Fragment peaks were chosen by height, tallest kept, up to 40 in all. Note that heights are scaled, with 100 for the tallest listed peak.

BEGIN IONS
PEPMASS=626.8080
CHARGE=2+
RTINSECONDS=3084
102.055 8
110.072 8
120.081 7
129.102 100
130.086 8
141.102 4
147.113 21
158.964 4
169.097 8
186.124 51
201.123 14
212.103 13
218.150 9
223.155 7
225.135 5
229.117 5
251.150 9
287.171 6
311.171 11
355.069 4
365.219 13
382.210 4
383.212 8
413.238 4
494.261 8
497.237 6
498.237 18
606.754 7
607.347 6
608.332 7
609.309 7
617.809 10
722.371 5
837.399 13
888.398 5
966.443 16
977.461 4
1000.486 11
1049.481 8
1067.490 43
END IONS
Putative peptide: GKTEDDIEFAK
How sure: very high
Runners-up: n/a
Theoretical neutral mass: 1251.5983 Da
Bonds covered: 9 of 10
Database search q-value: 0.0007
Neutral mass: 1251.601 Da
Residues whose order the peaks leave open: G1-K2
Annotated peaks:
147.113 → y1+ +K
218.150 → y2+ +A
365.219 → y3+ +F
494.261 → y4+ +E
607.347 → y5+ +I
722.371 → y6+ +D
837.399 → y7+ +D
966.443 → y8+ +E
1067.490 → y9+ +T
186.124 → b2+ +GK
287.171 → b3+ +T
888.398 → b8+
129.102 → y1-H2O+
130.086 → y1-NH3+
201.123 → y2-NH3+
1049.481 → y9-H2O+
169.097 → b2-NH3+
229.117 → DI internal
102.055 → immonium E
120.081 → immonium F

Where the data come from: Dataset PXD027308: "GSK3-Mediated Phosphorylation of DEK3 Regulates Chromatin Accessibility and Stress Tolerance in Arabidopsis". The analysed material came from Arabidopsis thaliana. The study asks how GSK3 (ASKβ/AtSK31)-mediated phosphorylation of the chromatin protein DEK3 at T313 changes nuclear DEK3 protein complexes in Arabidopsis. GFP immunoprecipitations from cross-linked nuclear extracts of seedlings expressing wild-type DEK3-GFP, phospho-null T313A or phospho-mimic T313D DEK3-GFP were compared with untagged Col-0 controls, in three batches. The sample: material: seedling nuclei; time: 10 days old; genotype: DEK3-GFP wild type; treatment: GFP immunoprecipitation; extract: anti-GFP pull-down of cross-linked nuclear extract. Protease for the digest: trypsin. The fragmentation method was HCD, and the measurements were made on Q Exactive.